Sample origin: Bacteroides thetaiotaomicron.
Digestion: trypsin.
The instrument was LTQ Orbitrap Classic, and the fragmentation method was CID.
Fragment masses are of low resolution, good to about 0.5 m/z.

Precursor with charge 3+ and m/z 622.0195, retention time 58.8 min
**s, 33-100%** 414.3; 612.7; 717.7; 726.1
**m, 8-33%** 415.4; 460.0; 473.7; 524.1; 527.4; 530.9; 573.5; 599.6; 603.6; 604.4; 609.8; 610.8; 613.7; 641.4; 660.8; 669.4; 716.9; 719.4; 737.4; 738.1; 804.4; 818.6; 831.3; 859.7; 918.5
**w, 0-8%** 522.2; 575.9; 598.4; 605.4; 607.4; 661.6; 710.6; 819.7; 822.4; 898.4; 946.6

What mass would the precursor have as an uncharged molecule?
Using (m/z − 1.00728) × 3, the mass is 1863.037 Da.

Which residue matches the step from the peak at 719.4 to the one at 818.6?
The peaks are 99.2 apart, matching valine (V) with residue mass 99.1.

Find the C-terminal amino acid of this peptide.
K = lysine.

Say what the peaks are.
414.3 [y4], 527.4 [y5 +I], 641.4 [y6 +N], 804.4 [y7 +Y], 918.5 [y8 +N], 460.0 [y8²⁺], 524.1 [y10²⁺ +GA], 573.5 [y11²⁺ +V], 719.4 [b6], 818.6 [b7 +V], 946.6 [b9 +GA], 473.7 [b9²⁺], 530.9 [b10²⁺ +N], 612.7 [b11²⁺ +Y], 669.4 [b12²⁺ +N], 726.1 [b13²⁺ +I], 831.3 [b15²⁺ +PL], 859.7 [b16²⁺ +G], 603.6 [b11-H2O²⁺], 415.4 [y4 M+1]

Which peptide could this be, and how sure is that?
LLNHLQVGANYNIPLGK
Confidence in the match: almost certain

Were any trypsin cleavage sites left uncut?
Count: 0.

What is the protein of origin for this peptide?
Membrane protein (BatF92_40000, A0A679HTW0), residues 156 to 172; the same sequence is also encoded elsewhere (other genes: 2).

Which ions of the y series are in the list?
y4, y5, y6, y7, y8, y10 and y11.